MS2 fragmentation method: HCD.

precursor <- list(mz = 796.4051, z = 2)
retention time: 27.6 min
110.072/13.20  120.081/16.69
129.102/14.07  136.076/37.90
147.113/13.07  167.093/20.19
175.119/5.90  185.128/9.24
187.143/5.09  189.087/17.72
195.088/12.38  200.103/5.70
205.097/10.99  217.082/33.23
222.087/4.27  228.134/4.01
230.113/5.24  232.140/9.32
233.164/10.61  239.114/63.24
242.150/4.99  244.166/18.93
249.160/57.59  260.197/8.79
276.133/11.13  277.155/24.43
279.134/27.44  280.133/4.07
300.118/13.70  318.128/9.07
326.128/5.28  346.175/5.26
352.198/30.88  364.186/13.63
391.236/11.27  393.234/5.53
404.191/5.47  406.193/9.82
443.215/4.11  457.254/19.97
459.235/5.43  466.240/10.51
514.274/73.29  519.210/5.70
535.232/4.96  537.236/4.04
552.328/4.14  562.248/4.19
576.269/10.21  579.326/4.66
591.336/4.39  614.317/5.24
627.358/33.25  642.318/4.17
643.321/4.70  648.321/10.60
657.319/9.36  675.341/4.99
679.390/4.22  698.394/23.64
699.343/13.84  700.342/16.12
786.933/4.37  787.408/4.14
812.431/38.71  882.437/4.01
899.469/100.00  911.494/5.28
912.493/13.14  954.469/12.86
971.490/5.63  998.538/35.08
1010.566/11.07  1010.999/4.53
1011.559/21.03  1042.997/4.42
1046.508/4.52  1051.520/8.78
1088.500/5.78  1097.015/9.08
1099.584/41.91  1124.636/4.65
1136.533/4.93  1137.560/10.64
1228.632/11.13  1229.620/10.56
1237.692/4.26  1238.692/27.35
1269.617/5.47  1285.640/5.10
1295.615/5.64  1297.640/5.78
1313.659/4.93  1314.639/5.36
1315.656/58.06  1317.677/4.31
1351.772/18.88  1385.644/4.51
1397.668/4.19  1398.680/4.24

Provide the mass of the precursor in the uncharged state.
From (m/z − 1.00728) × 2 we get 1590.796 Da.

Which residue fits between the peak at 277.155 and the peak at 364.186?
Gap of 87.031 observed, consistent with residue mass 87.032 for serine (S).

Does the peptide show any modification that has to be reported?
No, there is none to report.

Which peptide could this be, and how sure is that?
YLSETVSNALGPQGR
Confidence in the match: 0.99

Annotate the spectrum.
175.119 y(1)
232.140 y(2)
457.254 y(4)
514.274 y(5)
627.358 y(6)
698.394 y(7)
812.431 y(8)
899.469 y(9)
998.538 y(10)
1099.584 y(11)
1228.632 y(12)
1315.656 y(13)
277.155 b(2)
364.186 b(3)
882.437 y(9)-NH3
1297.640 y(13)-H2O
346.175 b(3)-H2O
576.269 b(5)-H2O
675.341 b(6)-H2O
249.160 a(2)
787.408 p-H2O^2
185.128 internal-AL
189.087 internal-SE-CO
217.082 internal-SE
242.150 internal-ALG
300.118 internal-SET-H2O
318.128 internal-SET
136.076 Y immonium

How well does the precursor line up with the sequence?
With a calculated m/z of 796.4074, the error comes to -2.8 ppm.